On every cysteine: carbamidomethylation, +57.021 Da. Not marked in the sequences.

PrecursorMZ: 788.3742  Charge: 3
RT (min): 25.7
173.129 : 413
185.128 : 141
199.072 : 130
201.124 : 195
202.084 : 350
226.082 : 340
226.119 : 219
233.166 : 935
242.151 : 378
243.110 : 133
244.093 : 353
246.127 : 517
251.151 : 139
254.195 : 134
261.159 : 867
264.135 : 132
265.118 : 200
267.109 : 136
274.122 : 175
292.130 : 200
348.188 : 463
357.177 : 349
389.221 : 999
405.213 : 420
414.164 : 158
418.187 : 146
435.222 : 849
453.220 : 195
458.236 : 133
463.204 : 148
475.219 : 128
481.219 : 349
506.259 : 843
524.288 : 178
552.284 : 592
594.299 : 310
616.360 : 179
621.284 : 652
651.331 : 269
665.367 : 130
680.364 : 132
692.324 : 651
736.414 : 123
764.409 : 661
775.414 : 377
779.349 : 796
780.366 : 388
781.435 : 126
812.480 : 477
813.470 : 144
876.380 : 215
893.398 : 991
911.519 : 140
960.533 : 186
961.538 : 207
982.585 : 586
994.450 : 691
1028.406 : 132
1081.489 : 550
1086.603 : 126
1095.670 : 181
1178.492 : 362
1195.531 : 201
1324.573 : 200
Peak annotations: y3 +SNK at 348.188, y4 +S at 435.222, y5 +A at 506.259, y6 +D at 621.284, y7 +A at 692.324, y8 +S at 779.349, y9 +N at 893.398, y10 +T at 994.450, y11 +S at 1081.489, y12 +N at 1195.531, y13 +E at 1324.573, b2 +FL at 261.159, b3 +Q at 389.221, b4 +Y at 552.284, b5 +I at 665.367, y4-NH3 at 418.187, y9-NH3 at 876.380, y12-NH3 at 1178.492, a2 at 233.166, a4 at 524.288, int(IS-CO) at 173.129, int(IS) at 201.124, int(NS) at 202.084, int(EN-H2O) at 226.082, int(LQ) at 242.151, int(EN) at 244.093, int(QY-CO) at 264.135, int(QY) at 292.130, int(LEN) at 357.177, int(LQY) at 405.213
Potential peptides:
- FLQYISSSLENSTNSADASSNK (confidence 99%)
PTMs: none; Molecular formula: C99H155N27O40; Calculated monoisotopic mass: 2362.0925 Da; Mass error: +3.5 ppm; Intensity explained: 65%; Protein: Ran-binding protein 3 (RANBP3, Q9H6Z4); Residues: 299-320; Organism: Homo sapiens; Observed mass: 2362.101 Da; Order not shown by the fragments: F1-L2, S6-L9, S20-K22

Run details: The specimen is from Homo sapiens. Cell lysates digested; peptides fractionated (HLB fractions), phosphopeptides enriched by IMAC (fractions 1, 2-3) or TiO2 (elutions 1, 2); non-enriched peptides also analysed; LC-MS/MS on Q Exactive, duplicate injections. Sample details: material: cultured colon cancer cells; method: Q Exactive LC-MS/MS. Fragmentation = HCD.